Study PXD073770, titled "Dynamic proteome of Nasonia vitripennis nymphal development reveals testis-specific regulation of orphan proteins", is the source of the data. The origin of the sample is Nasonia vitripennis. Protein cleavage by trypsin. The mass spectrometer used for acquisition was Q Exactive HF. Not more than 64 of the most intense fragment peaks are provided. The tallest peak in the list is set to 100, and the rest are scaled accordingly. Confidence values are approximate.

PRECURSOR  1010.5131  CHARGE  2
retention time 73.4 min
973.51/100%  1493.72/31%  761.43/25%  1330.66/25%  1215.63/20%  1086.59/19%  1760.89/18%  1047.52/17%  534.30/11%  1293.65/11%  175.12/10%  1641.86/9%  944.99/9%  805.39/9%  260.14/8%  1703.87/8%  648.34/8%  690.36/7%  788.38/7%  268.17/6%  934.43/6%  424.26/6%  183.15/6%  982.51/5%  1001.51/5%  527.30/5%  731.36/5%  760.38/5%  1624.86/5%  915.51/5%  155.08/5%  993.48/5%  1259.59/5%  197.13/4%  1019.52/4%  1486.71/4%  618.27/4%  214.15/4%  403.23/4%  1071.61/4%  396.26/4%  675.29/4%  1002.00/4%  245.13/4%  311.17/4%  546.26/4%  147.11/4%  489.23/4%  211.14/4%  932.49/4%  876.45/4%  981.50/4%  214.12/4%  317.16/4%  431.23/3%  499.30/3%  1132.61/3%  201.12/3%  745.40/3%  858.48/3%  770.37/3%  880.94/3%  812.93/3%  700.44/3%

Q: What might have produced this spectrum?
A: MKGPIYDEIPDLNPVYR
Estimated probability: 99%
Close rivals: nothing close

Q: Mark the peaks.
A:
ion	m/z
internal GP	155.08
y1	175.12
internal PI-CO	183.15
internal PV	197.13
internal PI	211.14
b2	260.14
internal GPI	268.17
internal NPV	311.17
b3	317.16
internal LNPV	424.26
internal GPIY	431.23
internal PIYD	489.23
a5	499.30
b5	527.30
y4	534.30
internal PIYDE	618.27
y5	648.34
b6	690.36
internal PIYDEI	731.36
y6	761.43
b7	805.39
y7	876.45
y15^2	880.94
b8	934.43
y16^2	944.99
y8	973.51
p-H2O^2	1001.51
p-NH3^2	1002.00
a9	1019.52
b9	1047.52
y9	1086.59
y10	1215.63
b11	1259.59
y11	1330.66
b13	1486.71
y12	1493.72
y14	1703.87
y15	1760.89

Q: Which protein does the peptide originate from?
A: Mitochondrial-processing peptidase subunit beta (100115333, A0A7M6UG10), residues 250 to 266.

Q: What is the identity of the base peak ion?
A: The peak at m/z 973.51 is assigned to y8, which represents the last 8 residues (PDLNPVYR), charge 1+.